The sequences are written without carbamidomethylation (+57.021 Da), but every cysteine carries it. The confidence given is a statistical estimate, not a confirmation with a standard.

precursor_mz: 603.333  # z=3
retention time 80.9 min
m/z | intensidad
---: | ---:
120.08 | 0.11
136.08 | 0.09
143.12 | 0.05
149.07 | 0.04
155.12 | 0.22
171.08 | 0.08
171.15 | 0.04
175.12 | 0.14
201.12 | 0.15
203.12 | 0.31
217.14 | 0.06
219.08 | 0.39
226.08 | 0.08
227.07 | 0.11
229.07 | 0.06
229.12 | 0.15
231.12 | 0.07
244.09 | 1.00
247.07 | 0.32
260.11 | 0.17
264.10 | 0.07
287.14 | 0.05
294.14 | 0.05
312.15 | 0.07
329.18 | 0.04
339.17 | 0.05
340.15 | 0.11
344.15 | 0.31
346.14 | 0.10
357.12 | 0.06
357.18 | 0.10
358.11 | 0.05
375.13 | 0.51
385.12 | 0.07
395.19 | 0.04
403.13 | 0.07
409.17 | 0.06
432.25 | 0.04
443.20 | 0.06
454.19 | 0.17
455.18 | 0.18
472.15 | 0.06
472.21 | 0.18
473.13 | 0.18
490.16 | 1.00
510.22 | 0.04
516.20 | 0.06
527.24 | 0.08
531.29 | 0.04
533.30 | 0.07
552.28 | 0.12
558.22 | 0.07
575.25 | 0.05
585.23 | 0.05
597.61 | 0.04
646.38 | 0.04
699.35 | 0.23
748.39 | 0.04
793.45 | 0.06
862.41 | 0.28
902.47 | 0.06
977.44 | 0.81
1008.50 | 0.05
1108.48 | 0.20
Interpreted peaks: 155.12 -> b3-H2O++; 120.08 -> imm F; 136.08 -> imm Y; 533.30 -> y5+; 793.45 -> y7+; 902.47 -> b8+; 646.38 -> y6+; 748.39 -> b6+; 432.25 -> y4+
Likeliest peptide: KVVEEYPGLFLTDGLK
Match probability: 0.90
Next best: none found
PTMs: none; Calculated mass: 1806.9768 Da; Bond coverage: 6 of 15; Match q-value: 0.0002; From protein: AAA+ ATPase domain-containing protein (Moth_0638, Q2RKS3); Protein positions: 935-950; Neutral mass: 1806.977 Da; Residues the ladder does not order: K1-Y6, P7-G8, D13-K16
Probably mixed in: VMDYFTFER, charge 2, m/z 604.28; its peaks: 175.12 -> y1+; 231.12 -> b2+; 346.14 -> b3+; 552.28 -> y4+; 699.35 -> y5+; 862.41 -> y6+; 977.44 -> y7+; 1108.48 -> y8+

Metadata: Organism of origin: Moorella thermoacetica ATCC 39073. Sample conditions: strain: ATCC 39073. Proteins were proteolysed with trypsin. MS2 spectra: HCD, acquired on Orbitrap Fusion Lumos.